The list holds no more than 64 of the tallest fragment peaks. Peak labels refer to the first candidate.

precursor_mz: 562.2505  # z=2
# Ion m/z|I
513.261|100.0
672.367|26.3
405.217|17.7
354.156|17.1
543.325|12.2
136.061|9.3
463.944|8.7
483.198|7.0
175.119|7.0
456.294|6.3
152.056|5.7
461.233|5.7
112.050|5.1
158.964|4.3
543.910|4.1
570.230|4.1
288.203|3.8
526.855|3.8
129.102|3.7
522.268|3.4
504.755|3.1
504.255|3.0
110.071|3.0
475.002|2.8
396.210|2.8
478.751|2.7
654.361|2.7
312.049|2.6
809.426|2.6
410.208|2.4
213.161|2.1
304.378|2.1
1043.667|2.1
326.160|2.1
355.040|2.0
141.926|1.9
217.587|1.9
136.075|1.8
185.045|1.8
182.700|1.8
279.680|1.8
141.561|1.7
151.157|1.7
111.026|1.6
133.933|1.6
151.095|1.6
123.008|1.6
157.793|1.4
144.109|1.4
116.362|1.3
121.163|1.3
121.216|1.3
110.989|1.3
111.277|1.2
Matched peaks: 175.119 [y1 +R]; 456.294 [y4 +PLA]; 543.325 [y5 +S]; 672.367 [y6 +E]; 809.426 [y7 +H]; 405.217 [y7^2]; 478.751 [y8^2 +F]; 654.361 [y6-18]; 396.210 [y7-18^2]; 354.156 [b3-98]; 483.198 [b4-98]; 570.230 [b5-98]; 513.261 [parent-98^2]; 110.071 [immonium H]
Sequences that fit:
1. S(+79.97)FHESPLAR [99%]
Elemental formula: C46H71N14O17P | Precursor mass error: +0.5 ppm | Matched intensity: 65% | Backbone bonds with an ion: 6 of 8 | Observed mass: 1122.486 Da | Residues the ladder does not order: P6-A8

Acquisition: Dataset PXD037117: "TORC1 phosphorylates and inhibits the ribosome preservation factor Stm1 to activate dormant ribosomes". The study's record names Saccharomyces cerevisiae and Homo sapiens. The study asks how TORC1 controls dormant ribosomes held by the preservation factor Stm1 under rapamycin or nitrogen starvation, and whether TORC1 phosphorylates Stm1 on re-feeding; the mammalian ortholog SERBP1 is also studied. The sample: extract: phosphopeptides (Fe(III)-IMAC enrichment). The mass spectrometer was Orbitrap Fusion Lumos.